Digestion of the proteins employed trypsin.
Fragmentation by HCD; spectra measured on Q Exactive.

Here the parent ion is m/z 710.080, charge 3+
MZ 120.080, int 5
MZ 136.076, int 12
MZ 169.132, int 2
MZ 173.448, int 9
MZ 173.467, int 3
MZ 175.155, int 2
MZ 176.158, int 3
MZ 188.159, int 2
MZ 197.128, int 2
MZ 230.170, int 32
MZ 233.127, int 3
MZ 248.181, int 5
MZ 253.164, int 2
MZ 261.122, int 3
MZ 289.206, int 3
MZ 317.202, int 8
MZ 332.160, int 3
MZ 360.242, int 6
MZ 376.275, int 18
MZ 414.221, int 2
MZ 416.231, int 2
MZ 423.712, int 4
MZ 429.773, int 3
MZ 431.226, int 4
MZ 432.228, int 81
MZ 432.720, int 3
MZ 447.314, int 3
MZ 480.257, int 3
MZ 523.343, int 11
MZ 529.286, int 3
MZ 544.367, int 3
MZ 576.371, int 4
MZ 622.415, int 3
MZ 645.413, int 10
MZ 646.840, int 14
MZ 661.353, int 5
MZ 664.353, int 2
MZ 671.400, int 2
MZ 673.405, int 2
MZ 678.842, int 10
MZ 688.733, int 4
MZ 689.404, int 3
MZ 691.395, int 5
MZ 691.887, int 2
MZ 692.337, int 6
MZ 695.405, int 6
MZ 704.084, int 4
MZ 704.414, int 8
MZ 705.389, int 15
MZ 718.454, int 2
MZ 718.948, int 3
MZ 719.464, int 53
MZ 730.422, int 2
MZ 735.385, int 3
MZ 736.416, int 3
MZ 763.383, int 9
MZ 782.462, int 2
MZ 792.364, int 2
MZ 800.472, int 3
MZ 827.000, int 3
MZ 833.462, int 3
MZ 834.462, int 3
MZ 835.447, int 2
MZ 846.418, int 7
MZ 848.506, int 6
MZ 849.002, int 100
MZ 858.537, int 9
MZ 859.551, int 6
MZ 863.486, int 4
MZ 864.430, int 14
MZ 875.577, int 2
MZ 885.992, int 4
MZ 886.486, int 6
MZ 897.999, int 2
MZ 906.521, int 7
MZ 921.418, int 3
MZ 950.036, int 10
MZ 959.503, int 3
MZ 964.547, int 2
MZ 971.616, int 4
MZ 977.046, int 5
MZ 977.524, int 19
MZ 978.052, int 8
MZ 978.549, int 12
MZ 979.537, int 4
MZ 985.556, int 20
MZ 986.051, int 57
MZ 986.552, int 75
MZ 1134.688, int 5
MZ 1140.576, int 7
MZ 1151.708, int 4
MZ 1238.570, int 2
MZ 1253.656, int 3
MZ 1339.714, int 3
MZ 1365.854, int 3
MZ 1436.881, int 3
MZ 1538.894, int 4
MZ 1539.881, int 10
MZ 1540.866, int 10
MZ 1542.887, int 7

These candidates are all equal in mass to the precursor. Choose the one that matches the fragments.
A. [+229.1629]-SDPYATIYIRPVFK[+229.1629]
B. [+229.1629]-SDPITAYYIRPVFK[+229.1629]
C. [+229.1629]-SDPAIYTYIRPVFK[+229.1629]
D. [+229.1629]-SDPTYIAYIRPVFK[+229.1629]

A. Ion matches (b and y): 24 for A, 18 for B, 18 for C and 18 for D.

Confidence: 99%
Ions assigned: 120.080 is immonium F, 136.076 is immonium Y, 169.132 is int(PV-CO), 197.128 is int(PV), 230.170 is whole tag, 233.127 is int(PY-CO), 261.122 is int(PY), 289.206 is a1, 317.202 is b1, 332.160 is int(PYA), 360.242 is y4²⁺, 376.275 is y1, 414.221 is b2-H2O, 429.773 is y5-NH3²⁺, 432.228 is b2, 523.343 is y2, 529.286 is b3, 576.371 is y7²⁺, 622.415 is y3, 664.353 is a4, 692.337 is b4, 704.084 is precursor-H2O³⁺, 704.414 is precursor-NH3³⁺, 705.389 is b10²⁺, 718.948 is y10²⁺, 719.464 is y4, 735.385 is a5, 763.383 is b5, 800.472 is y11²⁺, 846.418 is b6-H2O, 849.002 is y12²⁺, 858.537 is y5-NH3, 864.430 is b6, 875.577 is y5, 897.999 is y13-NH3²⁺, 906.521 is y13²⁺, 959.503 is b7-H2O, 971.616 is y6-NH3, 977.524 is b7, 1134.688 is y7-NH3, 1140.576 is b8, 1151.708 is y7, 1253.656 is b9, 1365.854 is y9, 1436.881 is y10